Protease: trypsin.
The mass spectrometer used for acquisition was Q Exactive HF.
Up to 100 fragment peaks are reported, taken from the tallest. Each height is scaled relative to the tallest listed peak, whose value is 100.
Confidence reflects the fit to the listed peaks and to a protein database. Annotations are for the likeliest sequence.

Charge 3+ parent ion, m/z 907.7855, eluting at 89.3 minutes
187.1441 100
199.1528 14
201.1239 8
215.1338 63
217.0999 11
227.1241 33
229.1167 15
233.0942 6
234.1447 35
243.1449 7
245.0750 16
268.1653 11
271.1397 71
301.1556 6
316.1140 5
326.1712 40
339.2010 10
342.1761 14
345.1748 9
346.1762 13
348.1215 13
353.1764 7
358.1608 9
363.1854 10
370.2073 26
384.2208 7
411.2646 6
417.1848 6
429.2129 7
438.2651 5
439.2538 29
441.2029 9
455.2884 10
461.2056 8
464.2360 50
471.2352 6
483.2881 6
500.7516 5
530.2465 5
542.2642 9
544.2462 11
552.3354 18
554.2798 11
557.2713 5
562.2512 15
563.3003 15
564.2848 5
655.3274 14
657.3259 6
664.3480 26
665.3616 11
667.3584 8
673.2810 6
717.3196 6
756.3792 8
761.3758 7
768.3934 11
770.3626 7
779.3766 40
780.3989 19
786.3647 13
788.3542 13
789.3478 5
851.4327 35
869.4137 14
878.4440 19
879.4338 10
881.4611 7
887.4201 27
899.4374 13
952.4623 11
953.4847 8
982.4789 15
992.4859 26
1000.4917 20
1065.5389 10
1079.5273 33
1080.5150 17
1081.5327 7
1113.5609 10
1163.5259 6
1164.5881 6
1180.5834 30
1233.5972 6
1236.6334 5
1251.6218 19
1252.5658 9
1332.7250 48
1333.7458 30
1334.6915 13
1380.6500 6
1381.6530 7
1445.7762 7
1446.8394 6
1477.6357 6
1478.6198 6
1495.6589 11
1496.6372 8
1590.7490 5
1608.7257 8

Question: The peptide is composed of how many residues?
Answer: It contains 25 residues.

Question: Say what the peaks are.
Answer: y2 234.1447, y3 363.1854, y4 464.2360, y5 563.3003, y6 664.3480, y7 779.3766, y8 878.4440, y9 992.4859, y10 1079.5273, y11 1180.5834, y12 1251.6218, y13 1380.6500, y14 1495.6589, b3 346.1762, b5 562.2512, b7 788.3542, b8 887.4201, b9 1000.4917, y3-H2O 345.1748, y7-H2O 761.3758, y11-NH3 1163.5259, y12-H2O 1233.5972, y14-H2O 1477.6357, y14-NH3 1478.6198, y15-H2O 1590.7490, b4-H2O 429.2129, b5-H2O 544.2462, b8-H2O 869.4137, b9-H2O 982.4789, a2 187.1441, int(DEA) 316.1140, int(PEV) 326.1712, int(MTD) 348.1215, int(LDE) 358.1608, int(PEVL) 439.2538, int(EVLI) 455.2884, int(LMTD) 461.2056, int(PEVLI) 552.3354, y13 isotope 1381.6530

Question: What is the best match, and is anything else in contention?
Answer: TLMTDPEVLILDEATSNVDTVTESK
Probability: 0.99
Not ruled out: none close
Probably mixed in: NGVVLPAVITPFDTIMK (2+), giving b3 271.1397, b4 370.2073, b5 483.2881, y7 851.4327, y12 1332.7250